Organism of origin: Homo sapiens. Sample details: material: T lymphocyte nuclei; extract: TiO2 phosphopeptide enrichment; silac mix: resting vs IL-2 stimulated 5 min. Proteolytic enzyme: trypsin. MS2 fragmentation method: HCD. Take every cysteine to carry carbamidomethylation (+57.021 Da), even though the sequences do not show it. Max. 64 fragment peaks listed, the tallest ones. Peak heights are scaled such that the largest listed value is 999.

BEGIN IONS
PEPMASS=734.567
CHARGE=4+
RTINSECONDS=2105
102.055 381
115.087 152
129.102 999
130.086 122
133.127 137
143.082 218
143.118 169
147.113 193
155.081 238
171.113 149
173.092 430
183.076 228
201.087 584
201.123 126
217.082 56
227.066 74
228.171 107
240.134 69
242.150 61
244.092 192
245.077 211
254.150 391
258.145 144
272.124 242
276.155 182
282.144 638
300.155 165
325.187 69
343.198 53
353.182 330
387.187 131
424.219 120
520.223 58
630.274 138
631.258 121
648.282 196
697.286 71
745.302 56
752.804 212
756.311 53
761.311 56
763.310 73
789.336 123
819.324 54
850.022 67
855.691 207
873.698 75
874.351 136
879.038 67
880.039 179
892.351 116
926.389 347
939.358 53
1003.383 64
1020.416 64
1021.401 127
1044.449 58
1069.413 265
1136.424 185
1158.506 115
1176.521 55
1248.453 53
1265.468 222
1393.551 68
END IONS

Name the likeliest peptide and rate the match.
EAVAAEVKNEEEDQKEDEEDQN[Deamidated]EEK
Probability: 98%

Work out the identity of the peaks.
129.102 y1-H2O | 282.144 b3-H2O | 201.087 b2 | 173.092 a2 | 102.055 a1 | 353.182 b4-H2O | 1069.413 y17++ | 272.124 int(AAE) | 183.076 b2-H2O | 1265.468 y10 | 143.082 int(AA) | 752.804 y12-NH3++ | 245.077 int(ED) | 855.691 y21+++ | 648.282 y5 | 147.113 y1 | 244.092 int(NE) | 1136.424 y9 | 276.155 y2 | 143.118 int(AV-CO) | 300.155 b3 | 115.087 int(AA-CO) | 171.113 int(AV) | 258.145 y2-H2O | 630.274 y5-H2O | 387.187 y3-H2O | 1021.401 y8 | 130.086 y1-NH3 | 631.258 y5-NH3 | 424.219 b5-H2O | 892.351 y7 | 228.171 int(VK) | 227.066 int(ED-H2O) | 763.310 y6 | 697.286 y11++ | 1393.551 y11 | 1003.383 y8-H2O | 242.150 int(AVA) | 520.223 y4 | 217.082 int(ED-CO) | 761.311 y12++ | 745.302 y6-H2O | 939.358 y15-NH3++